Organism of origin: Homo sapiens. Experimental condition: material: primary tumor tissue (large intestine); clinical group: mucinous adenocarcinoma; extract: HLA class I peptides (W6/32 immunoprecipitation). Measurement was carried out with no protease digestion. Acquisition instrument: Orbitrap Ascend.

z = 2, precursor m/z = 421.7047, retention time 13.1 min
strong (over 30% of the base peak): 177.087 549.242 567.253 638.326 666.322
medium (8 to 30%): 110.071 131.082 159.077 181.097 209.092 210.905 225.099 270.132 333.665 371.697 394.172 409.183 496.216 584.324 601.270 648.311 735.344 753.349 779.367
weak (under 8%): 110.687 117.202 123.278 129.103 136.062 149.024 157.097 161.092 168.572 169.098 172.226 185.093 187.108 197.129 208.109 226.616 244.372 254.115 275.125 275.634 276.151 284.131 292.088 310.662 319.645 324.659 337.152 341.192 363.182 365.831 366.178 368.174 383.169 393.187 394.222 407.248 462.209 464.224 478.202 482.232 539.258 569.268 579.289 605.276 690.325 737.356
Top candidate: SPSHSAVSA 98%
Monoisotopic mass: 841.3930 Da; Precursor error: +2.2 ppm; Intensity explained: 65%; Bonds covered: 6 of 8
Matched peaks: 110.071 imm(H); 157.097 a2; 159.077 y2-H2O; 169.098 internal VS-H2O; 177.087 y2; 185.093 b2; 187.108 internal VS; 225.099 internal SH; 254.115 b3-H2O; 275.125 b6-H2O^2; 284.131 b6^2; 324.659 b7-H2O^2; 333.665 b7^2; 368.174 b8-H2O^2; 383.169 internal SHSA; 409.183 b4; 478.202 b5-H2O; 496.216 b5; 539.258 a6; 549.242 b6-H2O; 567.253 b6; 579.289 internal PSHSAV; 638.326 a7; 648.311 b7-H2O; 666.322 b7; 735.344 b8-H2O; 737.356 y8-H2O; 753.349 b8